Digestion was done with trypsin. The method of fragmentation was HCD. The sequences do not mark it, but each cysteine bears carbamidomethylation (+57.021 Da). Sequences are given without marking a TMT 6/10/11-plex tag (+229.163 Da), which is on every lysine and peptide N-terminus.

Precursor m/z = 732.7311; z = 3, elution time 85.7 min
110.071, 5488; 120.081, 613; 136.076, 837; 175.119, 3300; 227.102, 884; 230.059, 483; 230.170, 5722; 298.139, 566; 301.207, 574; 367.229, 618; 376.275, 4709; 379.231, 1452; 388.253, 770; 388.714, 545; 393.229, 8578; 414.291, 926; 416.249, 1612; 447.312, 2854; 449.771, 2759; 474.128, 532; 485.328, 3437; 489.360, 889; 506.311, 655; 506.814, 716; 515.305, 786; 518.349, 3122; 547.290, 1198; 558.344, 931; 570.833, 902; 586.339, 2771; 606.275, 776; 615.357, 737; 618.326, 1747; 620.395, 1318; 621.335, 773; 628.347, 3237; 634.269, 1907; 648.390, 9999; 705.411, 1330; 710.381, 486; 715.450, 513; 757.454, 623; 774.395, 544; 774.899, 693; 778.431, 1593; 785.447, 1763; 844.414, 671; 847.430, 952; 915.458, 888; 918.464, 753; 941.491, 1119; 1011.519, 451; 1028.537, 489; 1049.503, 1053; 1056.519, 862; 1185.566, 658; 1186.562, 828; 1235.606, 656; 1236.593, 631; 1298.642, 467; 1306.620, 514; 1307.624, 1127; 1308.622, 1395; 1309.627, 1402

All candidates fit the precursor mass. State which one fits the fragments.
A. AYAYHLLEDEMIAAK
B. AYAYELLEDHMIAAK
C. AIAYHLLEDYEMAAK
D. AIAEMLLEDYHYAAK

Select C (AIAYHLLEDYEMAAK).

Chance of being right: 0.99
Identified fragments: immonium H (110.071) | immonium Y (136.076) | whole tag (230.170) | b1 (301.207) | y1 (376.275) | b5++ (393.229) | b2 (414.291) | y2 (447.312) | b6++ (449.771) | b3 (485.328) | b7++ (506.311) | b7++ 13C (506.814) | y3 (518.349) | b8++ (570.833) | a4 (620.395) | b9++ (628.347) | b4 (648.390) | a5 (757.454) | b11++ (774.395) | y11++ (774.899) | y5 (778.431) | b5 (785.447) | y12-H2O++ (847.430) | y6 (941.491) | y7 (1056.519) | y8 (1185.566) | y8 13C (1186.562) | y9 (1298.642)